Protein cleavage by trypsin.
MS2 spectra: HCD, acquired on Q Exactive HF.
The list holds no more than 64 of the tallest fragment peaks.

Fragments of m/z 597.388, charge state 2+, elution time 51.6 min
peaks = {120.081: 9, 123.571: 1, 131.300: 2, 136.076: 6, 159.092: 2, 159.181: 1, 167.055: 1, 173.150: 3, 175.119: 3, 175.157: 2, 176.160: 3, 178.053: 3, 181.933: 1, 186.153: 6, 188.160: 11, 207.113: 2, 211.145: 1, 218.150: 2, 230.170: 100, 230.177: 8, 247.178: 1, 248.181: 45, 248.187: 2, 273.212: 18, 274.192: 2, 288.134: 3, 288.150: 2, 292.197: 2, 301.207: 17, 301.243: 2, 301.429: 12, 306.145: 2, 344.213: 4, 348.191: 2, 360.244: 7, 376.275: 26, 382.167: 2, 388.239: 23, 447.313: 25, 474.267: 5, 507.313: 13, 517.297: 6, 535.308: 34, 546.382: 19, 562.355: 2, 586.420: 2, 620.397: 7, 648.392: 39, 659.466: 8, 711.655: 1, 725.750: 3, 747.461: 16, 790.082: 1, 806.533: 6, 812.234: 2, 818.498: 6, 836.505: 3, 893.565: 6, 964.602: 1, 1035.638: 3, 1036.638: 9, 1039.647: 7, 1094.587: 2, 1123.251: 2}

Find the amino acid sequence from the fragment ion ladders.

The precursor's neutral mass is 1192.761 Da, given m/z 597.388 and charge 2+.

y ladder (C-terminus first), start = water + proton (19.018):
y1 376.275: +357.257 = K(+229.16)
y2 447.313: +71.038 = A
y3 546.382: +99.069 = V
y4 659.466: +113.084 = L/I
y5 806.533: +147.067 = F
y6 893.565: +87.032 = S
MH+ exceeds the last y ion by 300.20, corresponding to A with the terminal +229.16

b ions read from the N-terminal end; the starting point is a proton (1.007):
b1 301.207: +300.200 = A with the terminal +229.16
b2 388.239: +87.032 = S
b3 535.308: +147.069 = F
b4 648.392: +113.084 = L/I
b5 747.461: +99.069 = V
b6 818.498: +71.037 = A
From the last b ion up to MH+ less water: 357.26 = K(+229.16)

The match is (+229.16)-ASFLVAK(+229.16) (calculated mass 1192.759 Da). Caveat: nothing in these steps tells L from I.

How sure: very strong
Fragment ions: imm(F) at 120.081, whole tag at 230.170, a1 at 273.212, b1 at 301.207, internal SFL at 348.191, a2 at 360.244, y1 at 376.275, b2 at 388.239, y2 at 447.313, a3 at 507.313, b3-H2O at 517.297, b3 at 535.308, y3 at 546.382, a4 at 620.397, b4 at 648.392, y4 at 659.466, b5 at 747.461, y5 at 806.533, b6 at 818.498, y6 at 893.565